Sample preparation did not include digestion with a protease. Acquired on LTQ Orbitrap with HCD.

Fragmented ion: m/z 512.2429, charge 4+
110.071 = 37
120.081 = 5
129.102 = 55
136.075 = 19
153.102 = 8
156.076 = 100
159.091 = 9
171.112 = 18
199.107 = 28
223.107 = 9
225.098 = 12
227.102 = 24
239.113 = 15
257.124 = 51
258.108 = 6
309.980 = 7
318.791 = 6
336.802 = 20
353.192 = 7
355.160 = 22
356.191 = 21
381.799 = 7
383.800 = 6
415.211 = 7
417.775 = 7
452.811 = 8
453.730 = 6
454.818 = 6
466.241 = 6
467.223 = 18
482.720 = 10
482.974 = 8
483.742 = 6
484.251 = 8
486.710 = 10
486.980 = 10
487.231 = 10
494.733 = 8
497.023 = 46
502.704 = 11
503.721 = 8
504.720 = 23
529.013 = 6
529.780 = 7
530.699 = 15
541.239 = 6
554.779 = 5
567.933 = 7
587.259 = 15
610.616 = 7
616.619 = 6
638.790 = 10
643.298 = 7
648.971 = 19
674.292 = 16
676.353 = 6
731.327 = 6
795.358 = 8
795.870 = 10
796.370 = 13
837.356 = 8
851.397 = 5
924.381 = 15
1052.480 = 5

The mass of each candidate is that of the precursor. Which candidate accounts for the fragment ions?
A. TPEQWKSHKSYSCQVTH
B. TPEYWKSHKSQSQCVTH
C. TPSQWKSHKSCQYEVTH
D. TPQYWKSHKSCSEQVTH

Answer: A
Count of matched b and y ions: 15 for A, 9 for B, 6 for C and 8 for D.

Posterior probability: 99%
Annotated peaks: [(110.071, "imm H"), (136.075, "imm Y"), (156.076, "y1"), (159.091, "imm W"), (171.112, "a2"), (199.107, "b2"), (225.098, "int. SH"), (227.102, "int. PE"), (239.113, "y2-H2O"), (257.124, "y2"), (258.108, "int. EQ"), (353.192, "int. KSH"), (355.160, "int. PEQ"), (356.191, "y3"), (466.241, "y4-H2O"), (467.223, "y4-NH3"), (484.251, "y4"), (486.980, "y16 4+"), (487.231, "b12 3+"), (541.239, "int. PEQW"), (587.259, "y5"), (616.619, "y15 3+"), (638.790, "y11 2+"), (648.971, "y16 3+"), (674.292, "y6"), (795.870, "y13 2+"), (796.370, "y13 2+ M+1"), (837.356, "y7"), (851.397, "y14-NH3 2+"), (924.381, "y8"), (1052.480, "y9")]